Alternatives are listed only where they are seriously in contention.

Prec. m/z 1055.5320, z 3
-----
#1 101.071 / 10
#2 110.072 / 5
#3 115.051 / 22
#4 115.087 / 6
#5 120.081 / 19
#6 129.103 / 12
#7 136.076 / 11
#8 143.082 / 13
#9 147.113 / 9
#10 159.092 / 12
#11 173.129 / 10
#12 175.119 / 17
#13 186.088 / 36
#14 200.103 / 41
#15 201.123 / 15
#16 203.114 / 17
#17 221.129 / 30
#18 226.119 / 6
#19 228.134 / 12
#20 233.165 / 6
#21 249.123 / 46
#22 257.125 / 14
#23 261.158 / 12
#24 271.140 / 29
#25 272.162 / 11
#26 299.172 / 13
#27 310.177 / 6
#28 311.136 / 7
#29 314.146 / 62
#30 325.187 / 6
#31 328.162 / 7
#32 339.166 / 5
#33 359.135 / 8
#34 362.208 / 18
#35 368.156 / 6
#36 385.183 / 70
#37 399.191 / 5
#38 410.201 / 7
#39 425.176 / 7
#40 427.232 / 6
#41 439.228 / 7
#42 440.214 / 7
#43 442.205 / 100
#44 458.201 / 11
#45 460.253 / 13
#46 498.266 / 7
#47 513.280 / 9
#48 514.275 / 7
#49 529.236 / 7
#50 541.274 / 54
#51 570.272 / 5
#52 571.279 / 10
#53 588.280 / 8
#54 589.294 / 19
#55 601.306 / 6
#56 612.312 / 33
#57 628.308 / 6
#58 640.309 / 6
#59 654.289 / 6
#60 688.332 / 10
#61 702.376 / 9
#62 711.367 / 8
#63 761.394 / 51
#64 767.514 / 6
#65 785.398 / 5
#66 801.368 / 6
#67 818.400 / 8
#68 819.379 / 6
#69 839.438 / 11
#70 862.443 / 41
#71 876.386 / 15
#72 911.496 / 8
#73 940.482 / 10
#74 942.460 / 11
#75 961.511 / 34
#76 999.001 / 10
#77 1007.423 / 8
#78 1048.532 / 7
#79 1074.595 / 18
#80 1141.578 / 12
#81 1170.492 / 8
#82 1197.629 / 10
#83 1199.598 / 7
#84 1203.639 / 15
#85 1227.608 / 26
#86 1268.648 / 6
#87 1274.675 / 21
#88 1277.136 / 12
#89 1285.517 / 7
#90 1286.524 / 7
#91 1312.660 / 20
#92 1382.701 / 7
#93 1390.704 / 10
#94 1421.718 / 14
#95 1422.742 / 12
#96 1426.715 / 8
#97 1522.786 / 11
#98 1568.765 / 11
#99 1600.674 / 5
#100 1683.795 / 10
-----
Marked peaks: 147.113 -> y1 | 261.158 -> y2 | 460.253 -> y4 | 589.294 -> y5 | 702.376 -> y6 | 839.438 -> y7 | 940.482 -> y8 | 1197.629 -> y11 | 1268.648 -> y12 | 1382.701 -> y13 | 1568.765 -> y15 | 1683.795 -> y16 | 942.460 -> y18^2+ | 999.001 -> y19^2+ | 1048.532 -> y20^2+ | 1141.578 -> y21^2+ | 1227.608 -> y23^2+ | 1277.136 -> y24^2+ | 1312.660 -> y25^2+ | 1390.704 -> y27^2+ | 115.051 -> b1 | 186.088 -> b2 | 314.146 -> b3 | 385.183 -> b4 | 442.205 -> b5 | 541.274 -> b6 | 612.312 -> b7 | 129.103 -> y1-H2O | 571.279 -> y5-H2O | 368.156 -> b4-NH3 | 425.176 -> b5-NH3 | 513.280 -> a6 | 173.129 -> int(LS-CO) | 200.103 -> int(AQ) | 201.123 -> int(LS) | 228.134 -> int(AGV) | 257.125 -> int(QAG) | 271.140 -> int(AQA) | 299.172 -> int(AGVA) | 328.162 -> int(AQAG) | 359.135 -> int(GDW) | 439.228 -> int(SLTH) | 458.201 -> int(VGDW) | 101.071 -> immonium Q | 110.072 -> immonium H | 159.092 -> immonium W
Suggested sequence: (carb)-AAQAGVAVGDWVLSIDGENAGSLTHIEAQNK, probability 0.99
Mods: carbamylation on the N-terminus | Calculated mass: 3163.5534 Da | Precursor error: +6.6 ppm | Share of listed intensity explained: 57% | Cleavages seen: 24 of 30 | Protein's organism: Homo sapiens | Residues the ladder does not order: G9-D10, S14-I15, G17-E18, G21-L23, A28-Q29

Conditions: Taxon: Homo sapiens. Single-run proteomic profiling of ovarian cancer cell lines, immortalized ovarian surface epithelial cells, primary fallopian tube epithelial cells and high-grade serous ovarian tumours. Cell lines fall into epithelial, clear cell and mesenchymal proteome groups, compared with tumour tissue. Cleavage enzyme: trypsin. The method of fragmentation was HCD.